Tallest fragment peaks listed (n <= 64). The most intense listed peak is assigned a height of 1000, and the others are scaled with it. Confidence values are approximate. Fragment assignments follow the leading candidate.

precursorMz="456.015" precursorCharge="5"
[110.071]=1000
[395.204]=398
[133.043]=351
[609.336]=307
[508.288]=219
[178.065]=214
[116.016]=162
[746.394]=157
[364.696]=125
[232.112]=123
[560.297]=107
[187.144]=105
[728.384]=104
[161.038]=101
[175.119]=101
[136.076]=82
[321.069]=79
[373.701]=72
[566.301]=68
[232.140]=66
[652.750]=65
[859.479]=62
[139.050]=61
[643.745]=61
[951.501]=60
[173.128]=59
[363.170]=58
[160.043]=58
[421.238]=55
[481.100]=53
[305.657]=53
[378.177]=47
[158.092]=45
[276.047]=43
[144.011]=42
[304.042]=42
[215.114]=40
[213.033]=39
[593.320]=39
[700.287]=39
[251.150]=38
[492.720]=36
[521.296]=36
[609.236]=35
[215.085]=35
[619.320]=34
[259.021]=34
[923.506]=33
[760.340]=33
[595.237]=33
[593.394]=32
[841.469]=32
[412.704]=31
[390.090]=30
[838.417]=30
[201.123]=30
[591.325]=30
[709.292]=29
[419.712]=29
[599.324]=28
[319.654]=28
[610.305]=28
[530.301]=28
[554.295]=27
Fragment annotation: imm. H 110.07; a1 133.04; imm. Y 136.08; y1-NH3 158.09; int. SL-CO 173.13; y1 175.12; int. SL 201.12; y2-NH3 215.11; y2 232.14; int. LH 251.15; b2 321.07; y6-H2O++ 364.70; y6++ 373.70; y3-NH3 378.18; y3 395.20; y7-H2O++ 421.24; b3 481.10; y4 508.29; y9-H2O++ 521.30; y9++ 530.30; y15+++ 566.30; y5-H2O 591.33; y16+++ 599.32; b10++ 609.24; y5 609.34; b11-H2O++ 643.75; b11++ 652.75; b12-H2O++ 700.29; b12++ 709.29; y6-H2O 728.38; y6 746.39; y7-H2O 841.47; y7 859.48
Top hit: C(cam)C(cam)C(cam)VADRTGHSLLHTLYGR (prob. 99%)
Modifications: carbamidomethylation on C1, carbamidomethylation on C2 and carbamidomethylation on C3; Molecular formula: C93H150N32O29S3; Calculated mass: 2275.0409 Da; Explained intensity: 69%; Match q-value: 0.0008; From protein: Succinate dehydrogenase [ubiquinone] flavoprotein subunit, mitochondrial (Sdha, Q8K2B3); Position in protein: 189-207; Protein's organism: Mus musculus

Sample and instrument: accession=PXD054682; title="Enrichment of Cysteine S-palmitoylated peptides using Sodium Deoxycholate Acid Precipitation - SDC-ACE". The study covers Acyrthosiphon pisum and Mus musculus. Sample conditions: material: tissue membrane protein fraction (pooled TMT mix of six tissues); tmt channels: kidney, heart, brain, liver, brown adipose tissue, white adipose tissue (2 replicates each), tissue mixture; extract: SDC-ACE enriched de-palmitoylated peptides; method: TMTpro labelling, high pH RP fractionation, Orbitrap Exploris 480, HCD; fraction: high pH fraction 03. Proteins were subjected to digestion with trypsin. The fragments were produced by HCD.